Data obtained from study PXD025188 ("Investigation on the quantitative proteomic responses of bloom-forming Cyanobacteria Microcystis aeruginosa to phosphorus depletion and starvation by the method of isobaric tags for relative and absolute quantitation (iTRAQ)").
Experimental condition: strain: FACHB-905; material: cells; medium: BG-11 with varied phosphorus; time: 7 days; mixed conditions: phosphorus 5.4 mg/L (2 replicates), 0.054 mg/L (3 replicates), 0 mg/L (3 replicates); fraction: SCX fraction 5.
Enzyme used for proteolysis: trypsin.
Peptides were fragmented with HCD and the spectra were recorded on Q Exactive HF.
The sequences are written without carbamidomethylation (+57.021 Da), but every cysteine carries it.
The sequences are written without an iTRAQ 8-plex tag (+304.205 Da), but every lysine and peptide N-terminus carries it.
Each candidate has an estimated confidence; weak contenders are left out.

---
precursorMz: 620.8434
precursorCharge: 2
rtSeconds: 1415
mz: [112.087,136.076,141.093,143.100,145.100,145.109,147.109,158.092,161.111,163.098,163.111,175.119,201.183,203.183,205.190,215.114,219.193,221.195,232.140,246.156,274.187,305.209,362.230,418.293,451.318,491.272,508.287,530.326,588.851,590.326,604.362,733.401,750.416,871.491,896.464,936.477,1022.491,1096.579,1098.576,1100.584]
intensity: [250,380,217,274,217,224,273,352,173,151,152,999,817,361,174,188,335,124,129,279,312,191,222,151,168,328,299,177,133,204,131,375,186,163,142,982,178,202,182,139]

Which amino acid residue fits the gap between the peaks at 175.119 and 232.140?
Delta = 57.021; match: glycine (G) (residue mass 57.021).

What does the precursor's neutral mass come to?
In daltons, 1239.672, from (m/z − 1.00728) × 2.

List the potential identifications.
GELEYLGR, probability 0.99

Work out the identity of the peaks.
175.119 y1
232.140 y2
508.287 y4
750.416 y6
362.230 b1
491.272 b2
604.362 b3
733.401 b4
896.464 b5
158.092 y1-NH3
215.114 y2-NH3
112.087 imm(R-NH3)
136.076 imm(Y)

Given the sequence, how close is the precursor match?
We calculate m/z 620.8456, so the error is -3.5 ppm.